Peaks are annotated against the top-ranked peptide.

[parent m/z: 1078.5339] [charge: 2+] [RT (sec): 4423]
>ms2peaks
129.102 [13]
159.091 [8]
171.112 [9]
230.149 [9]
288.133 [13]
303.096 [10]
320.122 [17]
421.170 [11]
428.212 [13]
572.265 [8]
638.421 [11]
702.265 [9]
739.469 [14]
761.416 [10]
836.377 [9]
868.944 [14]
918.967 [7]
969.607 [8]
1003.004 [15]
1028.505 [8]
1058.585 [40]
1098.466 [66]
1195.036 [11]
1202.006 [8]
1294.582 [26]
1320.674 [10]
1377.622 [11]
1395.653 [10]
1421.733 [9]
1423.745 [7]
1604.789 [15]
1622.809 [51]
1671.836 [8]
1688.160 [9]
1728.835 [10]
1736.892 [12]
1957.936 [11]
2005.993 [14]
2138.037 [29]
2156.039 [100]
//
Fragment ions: y2 +WD at 320.122, y3 +T at 421.170, y6 +KVL at 761.416, y9 +PVT at 1058.585, y11 +FD at 1320.674, y12 +T at 1421.733, y14 +SY at 1671.836, y15 +G at 1728.835, y17 +TQ at 1957.936, b4 at 428.212, b6 +GS at 572.265, b8 +YT at 836.377, b10 +FD at 1098.466, b12 +PV at 1294.582, b13 +T at 1395.653, b15 +KV at 1622.809, b17^2+ +LT at 918.967, b13-18 at 1377.622, b15-18 at 1604.789, b18-17 at 2005.993, b18-18^2+ at 1003.004, a2 at 171.112, precursor at 2156.039, internal-TK at 230.149, internal-TW at 288.133, internal-PVTKVL at 638.421, imm. W at 159.091
Match: TPTQGSYTFDPVTKVLTWD (98%)
PTMs: none | Formula: C99H146N22O32 | Monoisotopic mass: 2155.0474 Da | Error: +2.7 ppm | Bond coverage: 12 of 18 | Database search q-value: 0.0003 | Measured neutral mass: 2155.053 Da | Stretches of unproven order: T1-P2, T3-Q4, F9-D10, P11-V12, K14-V15, W18-D19

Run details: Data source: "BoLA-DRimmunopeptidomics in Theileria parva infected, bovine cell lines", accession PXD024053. Source organism: Bos taurus. Immunopeptidomics of Theileria parva-infected bovine lymphocyte cell lines with defined BoLA genotypes, to identify parasite peptides presented by BoLA-I and BoLA-DR as candidate T-cell antigens. These runs hold BoLA-DR (ILA-21) eluted peptides from individual cell lines, split into pooled odd and even HPLC fractions. Was there a digestion step? No, the peptides were measured without protease treatment.